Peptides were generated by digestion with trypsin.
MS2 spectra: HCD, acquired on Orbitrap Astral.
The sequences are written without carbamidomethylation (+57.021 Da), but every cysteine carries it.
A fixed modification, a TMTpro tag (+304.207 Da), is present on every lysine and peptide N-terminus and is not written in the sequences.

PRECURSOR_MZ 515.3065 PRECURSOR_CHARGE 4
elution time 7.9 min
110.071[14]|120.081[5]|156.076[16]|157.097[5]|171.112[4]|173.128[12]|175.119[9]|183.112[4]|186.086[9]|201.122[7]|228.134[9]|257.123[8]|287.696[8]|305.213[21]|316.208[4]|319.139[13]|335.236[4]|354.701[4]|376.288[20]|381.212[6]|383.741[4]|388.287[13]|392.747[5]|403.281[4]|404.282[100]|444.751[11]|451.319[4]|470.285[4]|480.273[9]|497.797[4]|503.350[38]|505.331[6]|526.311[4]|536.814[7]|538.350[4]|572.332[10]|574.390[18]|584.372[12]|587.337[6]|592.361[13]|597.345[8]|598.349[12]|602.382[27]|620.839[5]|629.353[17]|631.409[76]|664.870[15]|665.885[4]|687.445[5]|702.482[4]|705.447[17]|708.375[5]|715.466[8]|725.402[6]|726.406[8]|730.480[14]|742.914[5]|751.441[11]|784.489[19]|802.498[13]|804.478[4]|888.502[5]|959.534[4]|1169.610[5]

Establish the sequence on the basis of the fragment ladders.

Precursor (4+) at m/z 515.3065: neutral mass 2057.197 Da.

y-ion ladder, read starting at the C-terminus, from H2O plus a proton (19.018):
y1 156.076: +137.058 = H
y2 319.139: +163.063 = Y
y3 751.441: +432.302 = K(+304.21)
y4 888.502: +137.061 = H
y5 959.534: +71.032 = A
Taking the last y ion from MH+ leaves 1098.67 = unidentified residues

b series from the N-terminal end, starting value H+ (1.007):
b1 404.282: +403.275 = V with the terminal +304.21
b2 503.350: +99.068 = V
b3 574.390: +71.040 = A
b4 631.409: +57.019 = G
b5 730.480: +99.071 = V

The complement of y 959.534 lies 369.20 from b 730.480: unidentified residues

These steps get as far as VVAGV<369.20>AHKYH, leaving the gaps open.

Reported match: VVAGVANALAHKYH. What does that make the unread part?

The gap of 369.20 is ANAL, calculated 369.201.
Peptide mass: 2057.203 Da (calculated).

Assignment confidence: 99%
Interpreted peaks:
110.071	Imm-H
156.076	y1
157.097	internal GV
171.112	internal VA
186.086	internal AN
228.134	internal VAG
257.123	internal ANA
305.213	whole tag
319.139	y2
376.288	a1
404.282	b1
444.751	y4++
480.273	y5++
503.350	b2
536.814	y6++
572.332	y7++
574.390	b3
620.839	y8-NH3++
629.353	y8++
631.409	b4
664.870	y9++
702.482	a5
730.480	b5
742.914	y11++
751.441	y3
888.502	y4
959.534	y5